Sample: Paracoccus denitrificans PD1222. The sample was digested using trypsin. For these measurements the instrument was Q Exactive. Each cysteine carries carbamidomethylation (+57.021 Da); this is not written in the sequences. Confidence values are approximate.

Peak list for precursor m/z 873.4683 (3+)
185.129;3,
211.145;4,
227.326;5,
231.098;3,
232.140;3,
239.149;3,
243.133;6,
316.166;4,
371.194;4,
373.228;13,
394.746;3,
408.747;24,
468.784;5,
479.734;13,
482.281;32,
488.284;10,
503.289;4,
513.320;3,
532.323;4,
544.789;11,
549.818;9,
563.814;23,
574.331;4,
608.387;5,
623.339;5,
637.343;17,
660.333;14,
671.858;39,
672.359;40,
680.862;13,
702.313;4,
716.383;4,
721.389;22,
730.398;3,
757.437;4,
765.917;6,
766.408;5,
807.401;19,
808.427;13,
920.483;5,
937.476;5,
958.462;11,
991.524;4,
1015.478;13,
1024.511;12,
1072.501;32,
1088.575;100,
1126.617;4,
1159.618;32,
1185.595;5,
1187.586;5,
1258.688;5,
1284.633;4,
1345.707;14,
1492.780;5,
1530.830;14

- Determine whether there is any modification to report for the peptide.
  Modifications to report: none.

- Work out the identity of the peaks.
  AL internal 185.129, b2-NH3 239.149, b7++ 373.228, b8++ 408.747, b9++ 482.281, y4 488.284, y10++ 544.789, b10++ 563.814, b6 608.387, b11++ 637.343, y6 660.333, b12-H2O++ 671.858, b12-NH3++ 672.359, b12++ 680.862, b13-H2O++ 721.389, b13++ 730.398, b14++ 765.917, y7 807.401, y8 920.483, y17++ 937.476, y9 991.524, y10 1088.575, b10 1126.617, y11 1159.618, y12 1258.688, y13 1345.707, y14 1492.780, b14 1530.830

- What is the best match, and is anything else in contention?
  - VRPGVVHAFYFSVAPALFGDIAER: 0.99